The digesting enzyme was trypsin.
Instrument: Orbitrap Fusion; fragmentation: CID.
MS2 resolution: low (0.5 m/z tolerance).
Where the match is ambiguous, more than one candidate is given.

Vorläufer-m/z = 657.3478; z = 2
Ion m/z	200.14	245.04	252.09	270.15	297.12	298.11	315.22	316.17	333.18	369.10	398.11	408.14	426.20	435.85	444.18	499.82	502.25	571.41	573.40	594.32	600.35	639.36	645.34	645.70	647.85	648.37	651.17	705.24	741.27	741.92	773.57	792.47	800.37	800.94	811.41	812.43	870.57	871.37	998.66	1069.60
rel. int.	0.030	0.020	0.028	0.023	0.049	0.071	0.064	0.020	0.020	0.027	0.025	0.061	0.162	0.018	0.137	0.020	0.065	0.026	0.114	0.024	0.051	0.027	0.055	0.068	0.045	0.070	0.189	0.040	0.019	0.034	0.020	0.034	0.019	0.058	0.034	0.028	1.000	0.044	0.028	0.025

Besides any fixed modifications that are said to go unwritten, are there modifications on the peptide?
No, nothing to report.

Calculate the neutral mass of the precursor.
Result 1312.681 Da; calc: (m/z − 1.00728) × 2.

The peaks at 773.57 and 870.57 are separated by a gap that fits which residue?
gap=97.00; residue=proline (P); residue mass=97.05

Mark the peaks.
| m/z | ion |
|---|---|
| 245.04 | b2 |
| 298.11 | b3-H2O |
| 316.17 | b3 |
| 426.20 | b4-H2O |
| 444.18 | b4 |
| 499.82 | y9^2 |
| 502.25 | y4 |
| 573.40 | y5 |
| 600.35 | a6 |
| 648.37 | precursor-H2O^2 |
| 773.57 | y7 |
| 812.43 | b8 |
| 870.57 | y8 |
| 871.37 | y8 13C |
| 998.66 | y9 |
| 1069.60 | y10 |

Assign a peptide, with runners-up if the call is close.
EDAQPSIAELLK
Match confidence: 99%

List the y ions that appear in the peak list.
y4, y5, y7, y8, y9 and y10.